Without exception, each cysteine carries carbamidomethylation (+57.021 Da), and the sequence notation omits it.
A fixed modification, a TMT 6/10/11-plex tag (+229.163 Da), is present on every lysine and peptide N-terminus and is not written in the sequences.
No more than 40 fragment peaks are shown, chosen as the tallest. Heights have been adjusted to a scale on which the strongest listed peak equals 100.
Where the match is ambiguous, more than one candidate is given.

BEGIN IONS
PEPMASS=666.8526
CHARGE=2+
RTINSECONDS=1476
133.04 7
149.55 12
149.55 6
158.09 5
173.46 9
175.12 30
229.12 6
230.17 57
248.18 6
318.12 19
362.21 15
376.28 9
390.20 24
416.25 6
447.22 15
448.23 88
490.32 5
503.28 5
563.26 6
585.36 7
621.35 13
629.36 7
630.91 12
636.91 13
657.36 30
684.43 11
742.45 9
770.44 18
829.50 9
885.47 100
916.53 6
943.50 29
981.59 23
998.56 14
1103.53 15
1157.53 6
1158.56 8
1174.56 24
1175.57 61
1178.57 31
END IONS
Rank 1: CGPLIDLCR (very high, 99%)
PTMs: only the fixed ones | Formula: C53[13C]4H98N15[15N]O16S2 | Calculated monoisotopic mass: 1331.6893 Da | Mass error: +1.0 ppm | Cleavages seen: 7 of 8 | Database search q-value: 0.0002 | From protein: Threonine--tRNA ligase 1, cytoplasmic (TARS1, P26639) | Residues: 254-262 | Observed mass: 1331.691 Da | Order taken from the database: P3-L4
Peak labels:
y1 +R	175.12
y3 +LC	448.23
y4 +D	563.26
y8	943.50
b1 +C	390.20
b2 +G	447.22
b4 +PL	657.36
b5 +I	770.44
b6 +D	885.47
b7 +L	998.56
y1-NH3	158.09
y2-NH3	318.12
a1	362.21
a4	629.36
a5	742.45
int(ID)	229.12
Imm-C(cam)	133.04
cleaved tag	230.17

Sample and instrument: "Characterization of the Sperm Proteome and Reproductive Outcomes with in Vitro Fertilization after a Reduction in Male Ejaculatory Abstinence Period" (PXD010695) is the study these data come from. Sampled organism(s): Homo sapiens. Sample conditions: material: sperm from semen; clinical group: normal. Protein digestion was performed with trypsin. Fragmentation was carried out by HCD, with Orbitrap Fusion as the instrument.